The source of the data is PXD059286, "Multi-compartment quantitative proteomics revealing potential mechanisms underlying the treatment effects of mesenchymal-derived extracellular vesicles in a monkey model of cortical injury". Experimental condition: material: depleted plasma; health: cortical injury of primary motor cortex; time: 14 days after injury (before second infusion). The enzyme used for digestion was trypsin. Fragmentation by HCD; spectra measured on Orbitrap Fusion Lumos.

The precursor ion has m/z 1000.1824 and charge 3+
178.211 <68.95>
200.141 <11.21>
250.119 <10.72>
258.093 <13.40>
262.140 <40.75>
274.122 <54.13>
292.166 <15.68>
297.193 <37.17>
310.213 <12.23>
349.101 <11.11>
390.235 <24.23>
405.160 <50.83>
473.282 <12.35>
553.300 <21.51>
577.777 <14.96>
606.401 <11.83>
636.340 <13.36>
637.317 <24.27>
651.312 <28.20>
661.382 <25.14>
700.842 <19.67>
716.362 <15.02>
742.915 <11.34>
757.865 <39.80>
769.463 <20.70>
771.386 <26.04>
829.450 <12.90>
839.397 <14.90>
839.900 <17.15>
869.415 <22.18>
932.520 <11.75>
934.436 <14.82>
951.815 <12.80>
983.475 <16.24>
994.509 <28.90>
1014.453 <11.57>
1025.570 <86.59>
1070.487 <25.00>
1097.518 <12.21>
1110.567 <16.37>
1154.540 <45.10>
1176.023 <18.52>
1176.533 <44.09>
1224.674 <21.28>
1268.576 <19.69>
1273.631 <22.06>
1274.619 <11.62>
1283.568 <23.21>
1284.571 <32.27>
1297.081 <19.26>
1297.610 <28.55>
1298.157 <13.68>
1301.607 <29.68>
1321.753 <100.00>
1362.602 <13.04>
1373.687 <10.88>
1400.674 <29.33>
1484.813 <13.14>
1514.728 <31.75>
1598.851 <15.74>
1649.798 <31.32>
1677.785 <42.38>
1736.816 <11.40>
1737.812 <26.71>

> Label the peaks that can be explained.
262.140 [y2+], 390.235 [y3+], 553.300 [y4+], 716.362 [y5+], 829.450 [y6+], 1025.570 [y8+], 1321.753 [y11+], 661.382 [y11++], 1484.813 [y12+], 742.915 [y12++], 1598.851 [y13+], 258.093 [b2+], 405.160 [b3+], 771.386 [b6+], 983.475 [b8+], 1097.518 [b9+], 1154.540 [b10+], 577.777 [b10++], 1301.607 [b11+], 651.312 [b11++], 1400.674 [b12+], 700.842 [b12++], 1514.728 [b13+], 757.865 [b13++], 1677.785 [b14+], 839.397 [b14++], 1284.571 [b11-NH3+], 1649.798 [a14+], 994.509 [parent-NH3+++], 200.141 [int AK], 292.166 [int YK], 297.193 [int PAK], 310.213 [int PVL], 606.401 [int PAKPVL], 636.340 [int PVLYY], 839.900 [b14++ 13C]

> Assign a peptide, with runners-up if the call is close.
C(cam)PFPLRPDNGFVNYPAKPVLYYKDK, very high, 99%

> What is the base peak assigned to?
The peak at m/z 1321.753 is y11+: the last 11 residues (PAKPVLYYKDK), charge 1+.

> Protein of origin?
Beta-2-glycoprotein 1 (APOH, F6UM69), residues 231 to 255 (not unique: other genes encoding it, 1).

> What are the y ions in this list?
y2, y3, y4, y5, y6, y8, y11, y12 and y13.